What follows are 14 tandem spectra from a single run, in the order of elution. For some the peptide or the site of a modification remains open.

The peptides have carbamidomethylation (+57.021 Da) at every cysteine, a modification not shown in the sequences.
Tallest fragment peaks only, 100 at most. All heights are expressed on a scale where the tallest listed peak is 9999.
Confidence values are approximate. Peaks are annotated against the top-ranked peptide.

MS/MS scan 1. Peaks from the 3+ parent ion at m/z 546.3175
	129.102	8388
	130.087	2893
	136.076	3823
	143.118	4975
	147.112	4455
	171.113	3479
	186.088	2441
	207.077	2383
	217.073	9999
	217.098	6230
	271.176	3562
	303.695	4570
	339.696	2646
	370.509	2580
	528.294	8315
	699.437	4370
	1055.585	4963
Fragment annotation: 147.112 y1 +K; 699.437 y6; 1055.585 y11; 528.294 y11++; 186.088 b3 +AGG; 129.102 y1-H2O; 130.087 y1-NH3
Suggested sequence: AGGLGIIGGGNAPKEVVK - 60%
Observed mass: 1635.931 Da

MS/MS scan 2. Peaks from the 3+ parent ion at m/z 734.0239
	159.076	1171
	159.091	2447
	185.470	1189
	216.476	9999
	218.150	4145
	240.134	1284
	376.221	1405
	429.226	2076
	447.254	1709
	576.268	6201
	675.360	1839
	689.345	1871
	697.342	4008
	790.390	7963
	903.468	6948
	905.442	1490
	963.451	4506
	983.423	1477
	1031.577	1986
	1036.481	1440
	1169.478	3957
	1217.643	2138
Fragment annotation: 218.150 y2 +AK; 376.221 y4 +SA; 447.254 y5 +A; 675.360 y7 +VE; 790.390 y8 +D; 903.468 y9 +L; 1031.577 y10 +K; 1217.643 y12 +GE; 1036.481 y19++; 983.423 b8; 1169.478 b10 +GE; 159.076 int AS; 159.091 imm(W)
Suggested sequence: KFGEDGYWGEKLDVEASAAK - 90%
Formula: C99H146N24O33
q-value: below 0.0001
Organism: Streptococcus mutans
Observed mass: 2199.050 Da

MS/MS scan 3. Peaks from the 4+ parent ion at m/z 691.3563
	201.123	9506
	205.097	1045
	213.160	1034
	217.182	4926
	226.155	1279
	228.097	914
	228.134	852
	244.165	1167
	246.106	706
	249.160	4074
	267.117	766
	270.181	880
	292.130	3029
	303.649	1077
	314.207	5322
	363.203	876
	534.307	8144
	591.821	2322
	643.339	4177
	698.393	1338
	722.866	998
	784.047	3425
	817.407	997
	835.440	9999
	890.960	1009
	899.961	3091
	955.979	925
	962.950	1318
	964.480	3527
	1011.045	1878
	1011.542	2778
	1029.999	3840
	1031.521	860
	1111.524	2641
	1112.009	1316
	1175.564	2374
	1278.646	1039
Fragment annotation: 698.393 y7; 534.307 y10++ +NRV; 591.821 y11++ +D; 722.866 y13++ +FD; 899.961 y16++ +EPK; 1029.999 y18++ +ME; 1111.524 y19++ +Y; 1175.564 y21++ +GA; 784.047 y21+++; 201.123 b2 +SL; 314.207 b3 +I; 835.440 b8; 964.480 b9 +E; 890.960 y16-H2O++; 955.979 y17-NH3++; 213.160 int IV; 226.155 int PK; 228.134 int LN; 270.181 int IVG; 292.130 int GAY
Suggested sequence: SLIVGAYMEEPKFDDNRVPLNGAAR - 90%
Formula: C121H192N34O38S
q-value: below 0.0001
Organism: Streptococcus mutans
Observed mass: 2761.396 Da

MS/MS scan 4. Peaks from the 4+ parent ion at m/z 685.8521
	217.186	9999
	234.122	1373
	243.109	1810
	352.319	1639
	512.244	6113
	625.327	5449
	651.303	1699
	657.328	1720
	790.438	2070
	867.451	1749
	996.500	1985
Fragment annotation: 512.244 y4; 625.327 y5 +I; 996.500 y8 +ENK
Suggested sequence: ANQNFLKLQEELTNTENKISYSR - 60%
Observed mass: 2739.379 Da

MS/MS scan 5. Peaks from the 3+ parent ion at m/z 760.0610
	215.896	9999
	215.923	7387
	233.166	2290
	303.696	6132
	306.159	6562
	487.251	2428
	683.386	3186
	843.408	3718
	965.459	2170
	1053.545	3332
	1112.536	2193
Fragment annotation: 306.159 y2 +MR; 965.459 y8; 1112.536 y9 +F; 683.386 b6; 843.408 b7 +C; 1053.545 b9 +PI
Suggested sequence: REGNLICPILFDKVTTDMR - 90%
Formula: C98H164N28O30S2
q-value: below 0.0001
Organism: Streptococcus mutans
Observed mass: 2277.161 Da

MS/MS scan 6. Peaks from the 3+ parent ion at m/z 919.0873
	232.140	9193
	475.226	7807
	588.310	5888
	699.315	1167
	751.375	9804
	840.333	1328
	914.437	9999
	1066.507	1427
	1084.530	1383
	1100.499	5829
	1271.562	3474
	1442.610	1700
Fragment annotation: 232.140 y2 +GR; 475.226 y5 +GAD; 588.310 y6 +L; 751.375 y7 +Y; 914.437 y8 +Y
Suggested sequence: TPSHSINTFVNDGNGNWYYLGADGR - 90%
Formula: C121H171N35O40
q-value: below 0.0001
Observed mass: 2754.240 Da

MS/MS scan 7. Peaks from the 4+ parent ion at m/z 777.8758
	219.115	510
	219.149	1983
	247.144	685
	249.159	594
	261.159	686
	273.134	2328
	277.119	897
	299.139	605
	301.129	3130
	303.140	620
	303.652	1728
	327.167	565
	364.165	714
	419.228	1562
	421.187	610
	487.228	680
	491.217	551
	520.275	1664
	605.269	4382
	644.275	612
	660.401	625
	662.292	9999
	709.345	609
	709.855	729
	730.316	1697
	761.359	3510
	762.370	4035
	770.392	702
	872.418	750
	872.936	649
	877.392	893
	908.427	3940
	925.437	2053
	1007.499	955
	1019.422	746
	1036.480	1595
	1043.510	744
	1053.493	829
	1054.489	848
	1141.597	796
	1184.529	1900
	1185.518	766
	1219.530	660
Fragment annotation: 364.165 y3 +CGK; 421.187 y4 +G; 605.269 y6 +PS; 303.140 y6++; 662.292 y7 +G; 761.359 y8 +V; 908.427 y9 +F; 1007.499 y10 +V; 301.129 b2 +HY; 487.228 b4 +SV; 730.316 b6 +EN; 877.392 b7 +F; 1219.530 b10 +NLD; 644.275 y7-H2O; 273.134 a2; 219.149 int VF-CO; 247.144 int VF; 261.159 int FI; 277.119 int EF
Suggested sequence: HYSVENFNLDIHDKEFIVFVGPSGCGK - 90%
Formula: C141H206N36O42S
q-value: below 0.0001
Organism: Streptococcus mutans
Observed mass: 3107.474 Da

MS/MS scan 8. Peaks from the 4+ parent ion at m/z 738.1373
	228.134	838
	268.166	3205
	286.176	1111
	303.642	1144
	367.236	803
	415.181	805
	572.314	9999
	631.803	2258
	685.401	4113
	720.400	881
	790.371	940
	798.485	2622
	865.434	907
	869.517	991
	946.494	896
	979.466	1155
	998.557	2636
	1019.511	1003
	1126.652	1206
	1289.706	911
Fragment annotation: 572.314 y5; 685.401 y6 +L; 798.485 y7 +I; 869.517 y8 +A; 998.557 y9 +E; 1126.652 y10 +K; 1289.706 y11 +Y; 1019.511 y18++; 286.176 b3 +VVS; 268.166 b3-H2O; 367.236 b4-H2O; 415.181 int PSTE
Suggested sequence: VVSVPSTELFDEQSAAYKEAILPNSVR - 90%
Formula: C131H209N33O44
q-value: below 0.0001
Organism: Streptococcus mutans
Observed mass: 2948.520 Da

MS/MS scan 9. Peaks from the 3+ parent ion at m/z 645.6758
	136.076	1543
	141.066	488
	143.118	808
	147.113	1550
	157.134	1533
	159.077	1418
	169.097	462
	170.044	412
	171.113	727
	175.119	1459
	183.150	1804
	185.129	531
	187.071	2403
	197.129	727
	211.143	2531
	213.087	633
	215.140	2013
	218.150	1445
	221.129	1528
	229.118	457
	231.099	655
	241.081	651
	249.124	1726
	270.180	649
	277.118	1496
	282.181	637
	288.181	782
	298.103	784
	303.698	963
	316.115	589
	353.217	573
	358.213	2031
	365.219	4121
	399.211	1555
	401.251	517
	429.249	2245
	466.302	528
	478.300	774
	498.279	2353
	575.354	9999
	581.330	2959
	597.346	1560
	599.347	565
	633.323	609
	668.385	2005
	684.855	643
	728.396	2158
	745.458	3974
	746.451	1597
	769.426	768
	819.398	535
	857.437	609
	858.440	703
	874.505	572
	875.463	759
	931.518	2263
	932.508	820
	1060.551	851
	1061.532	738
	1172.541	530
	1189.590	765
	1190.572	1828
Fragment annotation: 147.113 y1 +K; 218.150 y2 +A; 365.219 y3 +F; 478.300 y4 +L; 575.354 y5 +P; 288.181 y5++; 745.458 y7 +VA; 874.505 y8 +E; 931.518 y9 +G; 1060.551 y10 +E; 1189.590 y11 +E; 599.347 b5; 875.463 b7 +FE; 1061.532 b9 +EG; 1190.572 b10 +E; 429.249 y8-NH3++; 353.217 b3-H2O; 466.302 b4-H2O; 581.330 b5-H2O; 728.396 b6-H2O; 857.437 b7-H2O; 858.440 b7-NH3; 1172.541 b10-H2O; 215.140 a2; 143.118 int VA-CO; 159.077 int EG-CO; 169.097 int AP; 171.113 int VA; 183.150 int PL-CO; 187.071 int EG; 211.143 int PL; 229.118 int LD; 249.124 int FE-CO; 277.118 int FE; 282.181 int APL; 298.103 int EEG-H2O; 316.115 int EEG; 358.213 int PLF
Suggested sequence: ELKLDFEEGEVAPLFAK - 99%
Formula: C90H139N19O28
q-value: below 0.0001
Organism: Streptococcus mutans
Observed mass: 1934.006 Da

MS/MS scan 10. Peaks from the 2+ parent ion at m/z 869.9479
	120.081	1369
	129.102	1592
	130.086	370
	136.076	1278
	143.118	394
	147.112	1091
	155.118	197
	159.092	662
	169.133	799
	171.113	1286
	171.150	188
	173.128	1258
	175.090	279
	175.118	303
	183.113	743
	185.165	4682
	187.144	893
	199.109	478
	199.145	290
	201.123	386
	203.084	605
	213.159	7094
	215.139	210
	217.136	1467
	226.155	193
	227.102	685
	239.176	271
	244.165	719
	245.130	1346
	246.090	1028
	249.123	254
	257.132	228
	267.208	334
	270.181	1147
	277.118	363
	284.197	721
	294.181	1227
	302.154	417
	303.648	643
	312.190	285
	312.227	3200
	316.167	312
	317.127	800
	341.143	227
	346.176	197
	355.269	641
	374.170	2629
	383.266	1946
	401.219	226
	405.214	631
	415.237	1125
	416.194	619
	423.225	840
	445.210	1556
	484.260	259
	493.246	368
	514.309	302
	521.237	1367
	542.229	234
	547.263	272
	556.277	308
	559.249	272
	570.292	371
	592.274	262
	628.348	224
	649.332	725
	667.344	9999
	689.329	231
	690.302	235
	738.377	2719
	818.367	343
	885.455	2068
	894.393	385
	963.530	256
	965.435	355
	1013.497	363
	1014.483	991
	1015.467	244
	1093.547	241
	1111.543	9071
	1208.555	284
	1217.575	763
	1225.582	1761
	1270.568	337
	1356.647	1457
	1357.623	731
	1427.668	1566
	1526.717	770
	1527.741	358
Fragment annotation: 147.112 y1 +K; 294.181 y2 +F; 423.225 y3 +E; 570.292 y4 +F; 667.344 y5 +P; 738.377 y6 +A; 885.455 y7 +F; 1014.483 y8 +E; 1111.543 y9 +P; 556.277 y9++; 1225.582 y10 +N; 1356.647 y11 +M; 1427.668 y12 +A; 1526.717 y13 +V; 213.159 b2 +IV; 312.227 b3 +V; 383.266 b4 +A; 514.309 b5 +M; 628.348 b6 +N; 129.102 y1-H2O; 130.086 y1-NH3; 405.214 y3-H2O; 649.332 y5-H2O; 1093.547 y9-H2O; 547.263 y9-H2O++; 1208.555 y10-NH3; 185.165 a2; 355.269 a4; 143.118 int VA-CO; 171.113 int VA; 171.150 int VV-CO; 175.090 int AM-CO; 199.109 int PE-CO; 199.145 int VV; 203.084 int AM; 227.102 int PE; 245.130 int PF; 246.090 int MN; 249.123 int EF-CO; 270.181 int VVA; 277.118 int EF; 302.154 int VAM; 316.167 int FAP; 317.127 int AMN; 341.143 int NPE; 374.170 int PEF; 401.219 int VVAM; 416.194 int VAMN; 445.210 int PEFA; 521.237 int PFEF; 689.329 int PEFAPF; 120.081 imm(F)
Suggested sequence: IVVAMNPEFAPFEFK - 99%
Formula: C84H123N17O21S
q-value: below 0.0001
Organism: Streptococcus mutans
Observed mass: 1737.881 Da

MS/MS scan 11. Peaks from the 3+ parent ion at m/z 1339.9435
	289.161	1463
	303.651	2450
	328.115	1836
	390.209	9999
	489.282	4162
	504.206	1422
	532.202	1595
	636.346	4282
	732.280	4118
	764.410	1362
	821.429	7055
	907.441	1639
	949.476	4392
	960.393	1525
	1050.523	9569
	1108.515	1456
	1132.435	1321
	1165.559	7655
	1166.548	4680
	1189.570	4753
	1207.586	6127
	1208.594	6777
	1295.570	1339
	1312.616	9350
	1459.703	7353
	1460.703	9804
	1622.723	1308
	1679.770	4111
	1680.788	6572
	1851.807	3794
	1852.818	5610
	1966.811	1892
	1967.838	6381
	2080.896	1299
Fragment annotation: 289.161 y2 +NR; 390.209 y3 +T; 489.282 y4 +V; 636.346 y5 +F; 764.410 y6 +Q; 821.429 y7 +G; 949.476 y8 +Q; 1050.523 y9 +T; 1165.559 y10 +D; 1312.616 y11 +F; 1459.703 y12 +F; 1679.770 y14 +GY; 1851.807 y16 +GD; 907.441 b8; 1108.515 b11 +GGS; 1207.586 b12 +V; 1189.570 b12-H2O; 328.115 int PDD; 532.202 int PDDGF; 1208.594 b12 iso1; 1460.703 y12 iso1; 1852.818 y16 iso1
Suggested sequence: AKSEYSQIGGSVPDDGFAEIDGDGYFFDTQGQFVTNR - 90%
Formula: C177H253N45O63
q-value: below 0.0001
Observed mass: 4016.809 Da

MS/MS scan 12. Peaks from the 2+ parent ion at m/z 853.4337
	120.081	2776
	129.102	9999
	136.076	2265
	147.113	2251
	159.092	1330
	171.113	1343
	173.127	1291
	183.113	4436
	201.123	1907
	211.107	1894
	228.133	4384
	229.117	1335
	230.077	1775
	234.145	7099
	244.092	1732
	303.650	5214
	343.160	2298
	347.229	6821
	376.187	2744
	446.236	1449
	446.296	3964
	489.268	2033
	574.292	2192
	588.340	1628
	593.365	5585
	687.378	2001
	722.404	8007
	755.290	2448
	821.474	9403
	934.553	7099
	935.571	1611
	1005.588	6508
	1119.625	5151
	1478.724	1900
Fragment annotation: 147.113 y1 +K; 234.145 y2 +S; 347.229 y3 +L; 446.296 y4 +V; 593.365 y5 +F; 722.404 y6 +E; 821.474 y7 +V; 934.553 y8 +I; 1005.588 y9 +A; 1119.625 y10 +N; 1478.724 y13 +DDE; 228.133 b2 +LN; 343.160 b3 +D; 129.102 y1-H2O; 211.107 b2-NH3; 755.290 b7-NH3; 173.127 int LS-CO; 183.113 int LS-H2O; 201.123 int LS; 229.117 int VE; 230.077 int ND; 244.092 int EN; 376.187 int VEF; 489.268 int IVEF; 120.081 imm(F)
Suggested sequence: LNDDENAIVEFVLSK - 99%
Formula: C75H120N18O27
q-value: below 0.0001
Organism: Streptococcus mutans
Observed mass: 1704.853 Da

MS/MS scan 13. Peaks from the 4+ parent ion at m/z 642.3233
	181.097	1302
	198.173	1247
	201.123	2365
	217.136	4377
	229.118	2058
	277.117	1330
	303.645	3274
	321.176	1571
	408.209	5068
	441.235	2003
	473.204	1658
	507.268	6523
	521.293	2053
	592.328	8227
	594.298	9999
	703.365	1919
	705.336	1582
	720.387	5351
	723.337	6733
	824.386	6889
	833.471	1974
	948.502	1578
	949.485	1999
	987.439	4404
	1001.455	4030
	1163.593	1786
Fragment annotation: 321.176 y3 +SSK; 408.209 y4 +S; 521.293 y5 +L; 592.328 y6 +A; 720.387 y7 +Q; 833.471 y8 +I; 948.502 y9 +D; 1163.593 y11 +NT; 1001.455 b10; 703.365 y7-NH3; 217.136 a2; 201.123 int LS; 229.118 int ID; 277.117 int EF
Suggested sequence: MIDEGVAGVEFIAANTDIQALSSSK - 90%
Formula: C110H180N28O40S
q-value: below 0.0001
Organism: Streptococcus mutans
Observed mass: 2565.264 Da

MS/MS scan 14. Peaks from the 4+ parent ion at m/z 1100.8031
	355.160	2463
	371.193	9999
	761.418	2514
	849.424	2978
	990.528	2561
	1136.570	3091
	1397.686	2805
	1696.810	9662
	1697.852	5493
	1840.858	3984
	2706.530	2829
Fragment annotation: 1136.570 y9; 1397.686 y11 +NF; 1696.810 y14 +PAM; 1840.858 y16 +GS; 371.193 b3 +IEQ; 849.424 b8-H2O
Suggested sequence: IEQIGTPQELYNEPANKFVAGFIGSPAMNFFEVTVEKER - 60%
Observed mass: 4399.183 Da

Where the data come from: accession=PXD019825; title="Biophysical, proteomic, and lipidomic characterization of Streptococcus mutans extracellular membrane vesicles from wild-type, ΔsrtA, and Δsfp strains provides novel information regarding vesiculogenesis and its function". In terms of species, the sample is from Streptococcus mutans serotype C. Sample details: material: cytoplasmic membrane; medium: Terleckyj defined medium; genotype: sfp deletion. Proteolytic enzyme: trypsin. Run on Q Exactive HF.